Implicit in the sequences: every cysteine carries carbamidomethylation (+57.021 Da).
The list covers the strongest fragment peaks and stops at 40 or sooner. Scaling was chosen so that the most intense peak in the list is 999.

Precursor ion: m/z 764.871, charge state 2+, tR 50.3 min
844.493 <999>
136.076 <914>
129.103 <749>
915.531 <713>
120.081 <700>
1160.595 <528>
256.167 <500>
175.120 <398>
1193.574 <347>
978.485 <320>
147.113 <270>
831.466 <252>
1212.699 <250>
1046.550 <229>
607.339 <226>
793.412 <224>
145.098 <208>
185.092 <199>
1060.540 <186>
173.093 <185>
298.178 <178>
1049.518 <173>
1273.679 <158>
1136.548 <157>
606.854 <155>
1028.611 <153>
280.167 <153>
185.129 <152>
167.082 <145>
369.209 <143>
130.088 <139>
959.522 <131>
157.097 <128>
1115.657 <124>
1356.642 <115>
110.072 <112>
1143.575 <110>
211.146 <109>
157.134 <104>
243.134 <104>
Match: TAYGSAGQWGLFDR
Certainty: 0.99
Modifications: none; Theoretical neutral mass: 1527.7106 Da; Backbone bonds with an ion: 7 of 13; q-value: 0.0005; Measured neutral mass: 1527.727 Da; Residues whose order the peaks leave open: T1-A2, G7-Q8, W9-D13
Peaks accounted for: y1 175.12 | y6 793.41 | y8 978.49 | y9 1049.52 | y10 1136.55 | y11 1193.57 | y12 1356.64 | b2 173.09 | a2 145.10 | immonium F 120.08 | immonium Y 136.08

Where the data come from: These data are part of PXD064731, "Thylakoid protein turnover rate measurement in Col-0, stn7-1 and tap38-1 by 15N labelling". Source species: Arabidopsis thaliana. Enzyme used for proteolysis: trypsin. Spectra were recorded on Orbitrap Exploris 240 using HCD fragmentation.